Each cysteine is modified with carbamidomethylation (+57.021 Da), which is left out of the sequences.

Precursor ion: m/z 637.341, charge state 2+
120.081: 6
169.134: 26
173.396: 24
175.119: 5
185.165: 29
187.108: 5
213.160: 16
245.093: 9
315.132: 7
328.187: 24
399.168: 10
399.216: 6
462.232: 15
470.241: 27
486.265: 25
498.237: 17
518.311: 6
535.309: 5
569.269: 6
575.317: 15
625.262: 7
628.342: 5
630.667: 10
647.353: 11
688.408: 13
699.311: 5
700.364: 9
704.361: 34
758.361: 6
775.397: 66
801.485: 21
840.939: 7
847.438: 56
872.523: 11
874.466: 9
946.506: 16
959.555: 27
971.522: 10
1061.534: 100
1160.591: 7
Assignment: DAQSALDLATLR
Confidence in the match: 90%
Chemical formula: C53H92N16O20
Matched intensity: 13%
Bond coverage: 5 of 11
From protein: site-specific DNA-methyltransferase (adenine-specific) (hsdM, A0A0D8FU30)
Location: 722-733
Species: Ferrimicrobium acidiphilum
Order not fixed by the main ion series: D1-Q3, D7-L11
Fragment ions:
- y9, 959.555
- y7, 801.485
- y6, 688.408
- y8, 872.523
- b3, 315.132
- parent-18^2+, 628.342
- y10-18^2+, 535.309
- y1, 175.119

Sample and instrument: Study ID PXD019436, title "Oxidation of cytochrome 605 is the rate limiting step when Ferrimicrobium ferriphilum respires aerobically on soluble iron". Organism of origin: Ferrimicrobium acidiphilum DSM 19497. Sample conditions: run type: fraction series; strain: DSM 19497; material: cells; fraction: basic reverse phase fraction 08. Protein cleavage by trypsin. Acquired on Orbitrap Fusion with HCD.